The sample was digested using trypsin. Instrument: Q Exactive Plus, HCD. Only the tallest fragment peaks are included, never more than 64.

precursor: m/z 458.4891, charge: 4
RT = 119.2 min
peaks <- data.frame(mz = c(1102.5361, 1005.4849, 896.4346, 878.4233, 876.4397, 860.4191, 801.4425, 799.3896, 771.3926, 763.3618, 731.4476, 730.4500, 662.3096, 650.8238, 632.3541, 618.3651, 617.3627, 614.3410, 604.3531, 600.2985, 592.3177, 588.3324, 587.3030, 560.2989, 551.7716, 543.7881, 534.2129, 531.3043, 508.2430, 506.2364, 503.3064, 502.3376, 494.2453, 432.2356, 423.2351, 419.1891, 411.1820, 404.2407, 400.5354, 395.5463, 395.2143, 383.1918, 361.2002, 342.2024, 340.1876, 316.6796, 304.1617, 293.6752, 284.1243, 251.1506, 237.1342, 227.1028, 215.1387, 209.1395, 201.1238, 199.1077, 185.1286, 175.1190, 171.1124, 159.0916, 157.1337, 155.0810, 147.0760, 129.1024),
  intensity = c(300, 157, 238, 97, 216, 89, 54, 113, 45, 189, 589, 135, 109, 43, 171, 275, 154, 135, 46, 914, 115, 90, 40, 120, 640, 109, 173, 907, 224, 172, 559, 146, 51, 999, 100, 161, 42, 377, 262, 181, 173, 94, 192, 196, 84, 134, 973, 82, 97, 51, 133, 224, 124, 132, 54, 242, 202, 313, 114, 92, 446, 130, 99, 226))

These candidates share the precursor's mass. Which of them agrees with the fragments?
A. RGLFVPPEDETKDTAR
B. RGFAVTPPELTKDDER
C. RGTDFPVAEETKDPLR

Candidate B: RGFAVTPPELTKDDER.

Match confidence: secure, 99%
Peak annotations: internal-AV = 171.1124; y1 = 175.1190; internal-TP = 199.1077; internal-VT = 201.1238; internal-LT = 215.1387; internal-PE = 227.1028; y2 = 304.1617; b6^2 = 316.6796; internal-PEL = 340.1876; b3 = 361.2002; y10^3 = 400.5354; a4 = 404.2407; y3 = 419.1891; b4 = 432.2356; y8-H2O^2 = 494.2453; a5 = 503.3064; b5 = 531.3043; y4 = 534.2129; y9^2 = 551.7716; y10^2 = 600.2985; a6 = 604.3531; b6-H2O = 614.3410; b6 = 632.3541; y11^2 = 650.8238; y5 = 662.3096; y6 = 763.3618; y7 = 876.4397; y8 = 1005.4849; y9 = 1102.5361